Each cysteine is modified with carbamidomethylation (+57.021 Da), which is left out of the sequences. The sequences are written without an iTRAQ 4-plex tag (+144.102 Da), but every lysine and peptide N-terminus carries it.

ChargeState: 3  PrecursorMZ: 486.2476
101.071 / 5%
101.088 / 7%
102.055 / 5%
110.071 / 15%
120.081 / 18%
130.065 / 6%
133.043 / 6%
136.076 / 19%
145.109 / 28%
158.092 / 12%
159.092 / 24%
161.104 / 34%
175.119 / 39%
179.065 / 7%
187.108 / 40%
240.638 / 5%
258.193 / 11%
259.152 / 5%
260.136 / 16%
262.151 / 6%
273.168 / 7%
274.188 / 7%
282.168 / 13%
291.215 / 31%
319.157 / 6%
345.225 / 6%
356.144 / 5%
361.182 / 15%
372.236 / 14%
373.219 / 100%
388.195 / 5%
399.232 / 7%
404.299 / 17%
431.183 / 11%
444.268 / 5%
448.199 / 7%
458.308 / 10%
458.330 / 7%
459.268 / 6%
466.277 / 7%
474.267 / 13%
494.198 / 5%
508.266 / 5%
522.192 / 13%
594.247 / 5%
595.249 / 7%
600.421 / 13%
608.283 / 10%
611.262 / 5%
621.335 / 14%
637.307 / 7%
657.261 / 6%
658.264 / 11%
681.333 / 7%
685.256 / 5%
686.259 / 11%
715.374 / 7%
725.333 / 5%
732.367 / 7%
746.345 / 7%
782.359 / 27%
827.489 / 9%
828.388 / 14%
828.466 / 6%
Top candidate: HPEEAQFLGER
ID confidence: 99%
Calculated monoisotopic mass: 1455.7228 Da; Mass error: -1.3 ppm; Share of listed intensity explained: 25%; Bond coverage: 7 of 10; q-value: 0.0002; Protein's organism: Mus musculus; Neutral mass: 1455.721 Da
Fragment ions:
101.07 → imm. Q
102.06 → imm. E
110.07 → imm. H
120.08 → imm. F
145.11 → cleaved tag
158.09 → y(1)-NH3
175.12 → y(1)
282.17 → b(1)
319.16 → b(4)++
356.14 → int PEE
361.18 → y(3)
474.27 → y(4)
508.27 → b(3)
621.34 → y(5)
637.31 → b(4)
732.37 → y(6)-NH3

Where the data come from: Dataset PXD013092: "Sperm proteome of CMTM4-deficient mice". The sample originates from Mus musculus. Sample conditions: material: sperm; itraq mix: Cmtm4 knockout and wild type. The peptides come from proteins digested with trypsin. Spectra from Q Exactive.